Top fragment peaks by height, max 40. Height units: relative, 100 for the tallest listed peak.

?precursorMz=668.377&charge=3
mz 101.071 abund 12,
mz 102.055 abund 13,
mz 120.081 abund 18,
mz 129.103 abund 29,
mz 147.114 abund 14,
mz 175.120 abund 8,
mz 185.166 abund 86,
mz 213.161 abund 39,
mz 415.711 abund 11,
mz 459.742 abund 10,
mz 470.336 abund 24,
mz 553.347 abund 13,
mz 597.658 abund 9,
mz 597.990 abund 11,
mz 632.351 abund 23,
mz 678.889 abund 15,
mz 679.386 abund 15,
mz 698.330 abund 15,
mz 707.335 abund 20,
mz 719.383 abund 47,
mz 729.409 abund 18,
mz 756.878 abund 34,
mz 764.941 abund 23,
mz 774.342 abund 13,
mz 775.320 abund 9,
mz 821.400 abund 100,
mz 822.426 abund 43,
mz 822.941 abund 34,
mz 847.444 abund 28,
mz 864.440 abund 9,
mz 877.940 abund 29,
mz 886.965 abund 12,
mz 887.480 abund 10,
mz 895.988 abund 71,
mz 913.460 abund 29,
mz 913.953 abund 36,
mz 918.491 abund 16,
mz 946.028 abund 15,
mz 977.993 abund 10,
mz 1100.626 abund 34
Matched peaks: imm. F = 120.081 | y1-H2O = 129.103 | y1 = 147.114 | a2 = 185.166 | b2 = 213.161 | y4 = 470.336 | y17^3 = 597.658 | y17^3+i = 597.990 | y13^2 = 678.889 | y13^2+i = 679.386 | y14^2 = 729.409 | y15^2 = 764.941 | y17-H2O^2 = 886.965 | y17-NH3^2 = 887.480 | y17^2 = 895.988 | y10 = 1100.626
Best hit: IVFDATGAKPHSTHAPLLK, 90%
PTMs: none
Calculated monoisotopic mass: 2002.1000 Da
Matched intensity: 43%
Bonds covered: 7 of 18
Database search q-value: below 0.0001
Protein match: Acetaldehyde dehydrogenase (DEACI_1574, A0A8S0WXF1)
Further peaks fit a co-eluting peptide: NGRTETDGRPELSVEIAQSGQSGRK, 4+, precursor 668.84. Ions: y6 = 632.351 | y7 = 719.383 | b7 = 774.342 | y8 = 847.444

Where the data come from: Derived from Acididesulfobacillus acetoxydans. The proteins had been digested by trypsin. Instrument: Orbitrap Exploris 480 (fragmentation by HCD).